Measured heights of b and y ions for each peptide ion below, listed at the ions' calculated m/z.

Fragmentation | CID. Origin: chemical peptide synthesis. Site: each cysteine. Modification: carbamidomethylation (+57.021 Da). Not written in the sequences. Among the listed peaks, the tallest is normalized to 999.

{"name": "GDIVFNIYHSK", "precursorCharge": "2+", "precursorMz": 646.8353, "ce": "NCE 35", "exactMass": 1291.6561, "masses": [234.14, 286.14, 371.20, 385.21, 454.73, 504.27, 530.27, 532.28, 534.27, 560.81, 618.32, 759.40, 761.39, 908.46, 922.47, 1007.53, 1059.53, 1146.56], "heights": [60, 200, 110, 100, 40, 240, 10, 70, 290, 330, 30, 80, 440, 999, 50, 260, 160, 40], "label": ["y2", "b3", "y3", "b4", "y7^2", "y8^2", "b9^2", "b5", "y4", "y9^2", "y10^2", "b7", "y6", "y7", "b8", "y8", "b9", "b10"]}

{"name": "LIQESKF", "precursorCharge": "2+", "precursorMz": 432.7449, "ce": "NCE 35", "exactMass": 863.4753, "masses": [166.09, 227.18, 294.18, 319.66, 350.21, 355.23, 376.20, 381.21, 484.28, 510.26, 571.31, 638.31, 699.40, 751.40], "heights": [220, 340, 30, 180, 120, 110, 20, 70, 50, 170, 80, 999, 350, 30], "label": ["y1", "b2", "y2", "y5^2", "b6^2", "b3", "y6^2", "y3", "b4", "y4", "b5", "y5", "b6", "y6"]}

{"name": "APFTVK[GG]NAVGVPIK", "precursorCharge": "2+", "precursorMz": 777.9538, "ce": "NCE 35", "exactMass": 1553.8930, "masses": [260.20, 316.17, 357.25, 399.25, 417.21, 456.32, 472.25, 513.34, 516.28, 520.32, 569.85, 599.83, 612.41, 620.37, 648.36, 683.45, 693.91, 704.90, 742.44, 758.42, 797.49, 872.46, 943.50, 1039.63, 1042.57, 1099.59, 1138.69, 1198.66, 1239.74, 1386.81, 1408.79], "heights": [20, 30, 999, 40, 30, 100, 10, 370, 70, 40, 40, 10, 150, 140, 20, 130, 210, 30, 230, 180, 240, 60, 90, 350, 250, 80, 120, 969, 150, 50, 70], "label": ["y2", "b3", "y3", "y8^2", "b4", "y4", "b8^2", "y5", "b5", "y9^2", "y10^2", "b11^2", "y6", "y11^2", "b12^2", "y7", "y12^2", "b13^2", "y13^2", "b6", "y8", "b7", "b8", "y9", "b9", "b10", "y10", "b11", "y11", "y12", "b13"]}

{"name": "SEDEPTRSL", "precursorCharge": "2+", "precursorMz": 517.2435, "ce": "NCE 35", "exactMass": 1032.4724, "masses": [217.08, 219.13, 287.17, 332.11, 375.24, 408.18, 409.21, 451.70, 461.15, 476.28, 573.34, 702.38, 815.35, 817.41, 902.39], "heights": [219, 62, 31, 156, 62, 62, 62, 656, 562, 187, 999, 156, 156, 437, 219], "label": ["b2", "y2", "y5^2", "b3", "y3", "b7^2", "y7^2", "b8^2", "b4", "y4", "y5", "y6", "b7", "y7", "b8"]}

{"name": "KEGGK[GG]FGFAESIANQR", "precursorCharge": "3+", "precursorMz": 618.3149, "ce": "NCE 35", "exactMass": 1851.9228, "masses": [258.14, 301.17, 303.18, 307.67, 315.17, 344.69, 372.19, 381.20, 409.71, 417.22, 444.73, 483.25, 488.26, 518.76, 546.78, 583.29, 601.34, 626.80, 683.34, 688.37, 718.86, 741.38, 761.39, 775.88, 798.40, 817.42, 818.42, 839.91, 862.92, 888.45, 965.48, 1035.52, 1036.52, 1092.54, 1165.56, 1239.61, 1252.60], "heights": [60, 10, 50, 20, 60, 20, 180, 20, 20, 320, 10, 90, 999, 140, 20, 480, 370, 220, 440, 639, 280, 729, 60, 70, 20, 320, 150, 20, 20, 160, 80, 20, 70, 30, 30, 20, 10], "label": ["b2", "y5^2", "y2", "b5^2", "b3", "y6^2", "b4", "b6^2", "b7^2", "y3", "y8^2", "b8^2", "y4", "b9^2", "y10^2", "b10^2", "y5", "b11^2", "b12^2", "y6", "b13^2", "y12^2", "b6", "b14^2", "y14^2", "y7", "b7", "b15^2", "y15^2", "y8", "b8", "y9", "b9", "y10", "b10", "y11", "b11"]}

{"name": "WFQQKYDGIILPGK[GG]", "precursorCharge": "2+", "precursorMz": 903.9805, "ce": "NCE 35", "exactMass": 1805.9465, "masses": [261.16, 318.18, 415.23, 462.21, 528.31, 590.27, 641.40, 718.37, 737.41, 811.50, 881.43, 926.53, 996.46, 1053.48, 1089.59, 1166.56, 1217.69, 1279.65, 1345.75, 1392.73, 1546.81], "heights": [30, 80, 999, 10, 270, 20, 70, 20, 20, 70, 30, 10, 80, 10, 30, 140, 20, 250, 10, 739, 10], "label": ["y1", "y2", "y3", "b3", "y4", "b4", "y5", "b5", "y12^2", "y7", "b6", "y8", "b7", "b8", "y9", "b9", "y10", "b10", "y11", "b11", "b13"]}

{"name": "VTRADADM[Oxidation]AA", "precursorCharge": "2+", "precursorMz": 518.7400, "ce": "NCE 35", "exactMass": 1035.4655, "masses": [161.09, 308.13, 357.22, 423.15, 428.26, 438.70, 474.22, 494.19, 543.29, 609.22, 614.33, 680.26, 729.35, 836.36, 876.39, 947.43], "heights": [30, 50, 40, 50, 30, 450, 999, 20, 50, 10, 80, 40, 90, 20, 250, 10], "label": ["y2", "y3", "b3", "y4", "b4", "b8^2", "b9^2", "y5", "b5", "y6", "b6", "y7", "b7", "y8", "b8", "b9"]}

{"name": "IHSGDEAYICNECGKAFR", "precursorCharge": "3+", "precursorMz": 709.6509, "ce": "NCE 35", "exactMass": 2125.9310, "masses": [251.15, 320.14, 322.19, 338.18, 369.69, 393.22, 510.23, 521.32, 571.25, 578.34, 627.79, 738.37, 744.84, 809.36, 867.41, 873.37, 895.39, 938.90, 981.46, 986.46, 1141.49], "heights": [100, 40, 20, 10, 10, 30, 20, 10, 60, 30, 20, 30, 30, 40, 30, 20, 240, 999, 20, 20, 40], "label": ["b2", "b6^2", "y2", "b3", "y6^2", "y3", "b5", "y4", "y9^2", "y5", "y10^2", "y6", "y12^2", "y13^2", "y7", "b8", "y15^2", "y16^2", "y8", "b9", "y9"]}

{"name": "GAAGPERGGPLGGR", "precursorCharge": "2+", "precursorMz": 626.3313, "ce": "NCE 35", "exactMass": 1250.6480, "masses": [200.10, 232.14, 257.12, 289.16, 348.67, 354.18, 377.19, 385.23, 402.25, 425.71, 449.75, 482.25, 483.22, 498.27, 499.30, 510.76, 526.78, 539.28, 556.32, 562.30, 597.82, 613.34, 639.32, 696.34, 753.36, 769.44, 850.42, 898.49, 963.50, 995.54, 1020.52, 1077.54], "heights": [30, 30, 30, 140, 10, 30, 90, 689, 40, 30, 40, 60, 50, 140, 210, 20, 210, 70, 190, 210, 140, 999, 220, 80, 250, 90, 50, 30, 360, 20, 140, 330], "label": ["b3", "y2", "b4", "y3", "b8^2", "b5", "b9^2", "y8^2", "y4", "b10^2", "y9^2", "b11^2", "b6", "y10^2", "y5", "b12^2", "y11^2", "b13^2", "y6", "y12^2", "y13^2", "y7", "b7", "b8", "b9", "y8", "b10", "y9", "b11", "y10", "b12", "b13"]}

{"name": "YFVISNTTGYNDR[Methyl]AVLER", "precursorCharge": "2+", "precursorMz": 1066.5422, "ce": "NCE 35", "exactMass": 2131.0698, "masses": [304.16, 311.14, 410.21, 417.25, 516.31, 523.29, 575.30, 587.35, 603.81, 610.32, 654.34, 704.86, 724.37, 757.47, 761.88, 773.37, 805.40, 808.89, 825.41, 861.94, 872.49, 911.48, 926.46, 979.49, 983.48, 985.01, 986.54, 1146.55, 1149.60, 1206.62, 1260.59, 1307.67, 1375.62, 1408.72, 1522.76, 1545.73, 1609.79, 1616.77, 1715.84, 1828.92, 1957.97], "heights": [10, 130, 240, 130, 110, 30, 30, 330, 50, 20, 90, 60, 20, 999, 130, 40, 90, 20, 50, 320, 60, 140, 90, 20, 40, 70, 90, 100, 20, 40, 20, 50, 280, 40, 10, 110, 20, 70, 100, 70, 619], "label": ["y2", "b2", "b3", "y3", "y4", "b4", "y9^2", "y5", "y10^2", "b5", "y11^2", "y12^2", "b6", "y6", "y13^2", "b13^2", "y14^2", "b14^2", "b7", "y15^2", "y7", "y16^2", "b8", "b17^2", "b9", "y17^2", "y8", "b10", "y9", "y10", "b11", "y11", "b12", "y12", "y13", "b13", "y14", "b14", "b15", "b16", "b17"]}

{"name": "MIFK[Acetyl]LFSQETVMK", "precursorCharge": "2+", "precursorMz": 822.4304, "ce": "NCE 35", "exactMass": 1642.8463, "masses": [245.13, 278.15, 377.22, 392.20, 478.27, 562.31, 607.31, 626.83, 675.39, 700.37, 735.37, 749.38, 756.91, 909.49, 969.47, 1037.55, 1082.56, 1166.59, 1252.66, 1267.64, 1366.71, 1399.73, 1497.75], "heights": [20, 190, 130, 40, 200, 250, 200, 40, 480, 709, 180, 10, 20, 80, 999, 100, 609, 200, 150, 150, 220, 120, 130], "label": ["b2", "y2", "y3", "b3", "y4", "b4", "y5", "y10^2", "b5", "y11^2", "y6", "b12^2", "y12^2", "b7", "y8", "b8", "y9", "b9", "y10", "b10", "b11", "y11", "b12"]}

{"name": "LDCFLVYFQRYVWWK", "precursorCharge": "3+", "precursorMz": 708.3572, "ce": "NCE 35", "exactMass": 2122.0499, "masses": [229.12, 389.15, 391.21, 469.26, 519.27, 533.29, 536.22, 606.82, 618.34, 649.30, 671.83, 688.35, 737.89, 748.37, 781.40, 794.43, 867.96, 911.43, 947.98, 1005.49], "heights": [50, 60, 10, 10, 20, 30, 40, 100, 20, 60, 40, 400, 450, 30, 20, 490, 519, 20, 999, 360], "label": ["b2", "b3", "y5^2", "y6^2", "y3", "y7^2", "b4", "y8^2", "y4", "b5", "b10^2", "y9^2", "y10^2", "b6", "y5", "y11^2", "y12^2", "b7", "y13^2", "y14^2"]}

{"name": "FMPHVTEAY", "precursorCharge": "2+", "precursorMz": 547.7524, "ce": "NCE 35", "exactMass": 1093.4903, "masses": [182.08, 253.12, 279.12, 382.16, 408.70, 421.70, 457.22, 483.21, 513.23, 582.28, 612.30, 713.34, 816.39, 842.39, 913.42], "heights": [280, 140, 200, 20, 40, 10, 230, 90, 50, 40, 140, 100, 999, 230, 749], "label": ["y1", "y2", "b2", "y3", "y7^2", "b7^2", "b8^2", "y4", "b4", "y5", "b5", "b6", "y7", "b7", "b8"]}

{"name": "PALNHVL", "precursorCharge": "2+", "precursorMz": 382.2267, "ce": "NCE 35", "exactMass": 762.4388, "masses": [132.10, 169.10, 231.17, 267.15, 282.18, 316.68, 368.23, 482.27, 533.28, 595.36, 632.35, 666.39], "heights": [20, 100, 80, 350, 20, 999, 30, 40, 579, 190, 60, 100], "label": ["y1", "b2", "y2", "b5^2", "b3", "b6^2", "y3", "y4", "b5", "y5", "b6", "y6"]}